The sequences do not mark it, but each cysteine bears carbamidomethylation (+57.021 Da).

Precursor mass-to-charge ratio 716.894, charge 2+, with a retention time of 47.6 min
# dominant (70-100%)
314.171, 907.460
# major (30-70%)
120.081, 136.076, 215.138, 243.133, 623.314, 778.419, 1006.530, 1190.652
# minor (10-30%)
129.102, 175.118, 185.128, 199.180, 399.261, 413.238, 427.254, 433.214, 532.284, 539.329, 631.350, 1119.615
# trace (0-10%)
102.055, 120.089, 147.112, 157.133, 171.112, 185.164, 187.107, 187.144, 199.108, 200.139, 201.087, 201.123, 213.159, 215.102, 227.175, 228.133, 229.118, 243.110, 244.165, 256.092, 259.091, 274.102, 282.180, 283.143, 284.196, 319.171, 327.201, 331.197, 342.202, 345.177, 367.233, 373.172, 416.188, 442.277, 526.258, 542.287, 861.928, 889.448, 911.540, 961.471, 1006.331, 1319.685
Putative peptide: IEALVEFVVNGSR
Posterior probability: 99%
Other possibilities: none close
PTMs: none | Monoisotopic mass: 1431.7722 Da | Matched intensity: 73% | Bond coverage: 11 of 12 | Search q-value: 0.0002 | Measured neutral mass: 1431.773 Da
Assignments: 907.460 y8, 314.171 b3, 1006.530 y9, 243.133 b2, 778.419 y7, 120.081 imm. F, 1190.652 y11, 215.138 a2, 532.284 y5, 631.350 y6, 413.238 internal EALV, 1119.615 y10, 433.214 y4, 427.254 b4, 175.118 y1, 399.261 a4, 185.128 internal AL, 319.171 y3, 201.087 internal EA, 229.118 internal VE, 201.123 internal VE-CO, 213.159 internal LV, 889.448 y8-H2O, 342.202 internal LVE, 284.196 internal ALV, 157.133 internal AL-CO, 416.188 y4-NH3, 1319.685 y12, 185.164 internal LV-CO, 102.055 imm. E

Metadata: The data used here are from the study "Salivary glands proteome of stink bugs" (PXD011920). Conditions of this sample: material: salivary glands (mature females); extract: soluble protein, trypsin digest. Digestion was done with trypsin. Analysis was carried out on Q Exactive Plus.